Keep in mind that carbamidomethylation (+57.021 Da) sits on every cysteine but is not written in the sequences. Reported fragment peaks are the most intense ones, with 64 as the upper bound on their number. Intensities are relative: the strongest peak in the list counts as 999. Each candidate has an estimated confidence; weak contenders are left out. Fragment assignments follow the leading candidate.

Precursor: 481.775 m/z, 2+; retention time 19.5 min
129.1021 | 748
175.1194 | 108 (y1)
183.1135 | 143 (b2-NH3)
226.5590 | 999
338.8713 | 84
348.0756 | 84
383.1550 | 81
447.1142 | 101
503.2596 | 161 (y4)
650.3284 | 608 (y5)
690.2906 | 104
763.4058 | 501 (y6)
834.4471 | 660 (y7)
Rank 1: KAIFEAQR
Confidence in the match: 0.99
Theoretical neutral mass: 961.5345 Da; Backbone bonds with an ion: 5 of 7; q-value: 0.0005; Protein match: ABC-type transport system, substrate-binding protein (SAMN02745226_01746, A0A1M7T9A5); Taxon: Fervidobacterium gondwanense; Precursor neutral mass: 961.535 Da

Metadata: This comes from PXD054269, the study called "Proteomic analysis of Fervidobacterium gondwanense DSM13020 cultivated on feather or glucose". Sample source (organism): Fervidobacterium gondwanense DSM 13020. The digestion used trypsin. What were the spectra measured on? Orbitrap Exploris 480.